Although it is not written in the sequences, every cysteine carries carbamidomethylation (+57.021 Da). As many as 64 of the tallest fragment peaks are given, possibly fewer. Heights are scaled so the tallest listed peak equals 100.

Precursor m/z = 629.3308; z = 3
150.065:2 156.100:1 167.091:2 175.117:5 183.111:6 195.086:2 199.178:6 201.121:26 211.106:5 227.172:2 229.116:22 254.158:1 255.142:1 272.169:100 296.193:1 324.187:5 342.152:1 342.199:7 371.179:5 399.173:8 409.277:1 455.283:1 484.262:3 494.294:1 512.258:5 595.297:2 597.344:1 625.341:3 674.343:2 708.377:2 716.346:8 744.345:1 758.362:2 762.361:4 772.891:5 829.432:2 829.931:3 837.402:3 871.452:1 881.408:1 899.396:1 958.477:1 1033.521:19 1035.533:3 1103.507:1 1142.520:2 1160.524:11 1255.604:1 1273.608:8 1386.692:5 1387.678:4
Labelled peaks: [(167.091, "internal GH-CO"), (175.117, "y1"), (195.086, "internal GH"), (199.178, "internal II-CO"), (201.121, "a2"), (211.106, "b2-H2O"), (227.172, "internal II"), (229.116, "b2"), (254.158, "y2-H2O"), (255.142, "y2-NH3"), (272.169, "y2"), (324.187, "b3-H2O"), (342.152, "internal FGH"), (342.199, "b3"), (399.173, "internal GFGH"), (455.283, "b4"), (494.294, "b5-H2O"), (674.343, "y6"), (716.346, "y13²⁺"), (772.891, "y14²⁺"), (829.432, "y15²⁺"), (829.931, "y15²⁺ isotope"), (837.402, "y7"), (1033.521, "y9")]
First choice: EVIIGFGHPVYTVSDPR
Conf.: confident
Lower-ranked matches: none
Molecular formula: C87H132N22O25; Bonds covered: 8 of 16; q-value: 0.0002; Neutral mass: 1884.971 Da; Order not fixed by the main ion series: E1-V2, G5-H8, P9-V10, T12-D15

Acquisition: Proteolytic enzyme: trypsin. Fragmentation was carried out by HCD, with Orbitrap Exploris 480 as the instrument.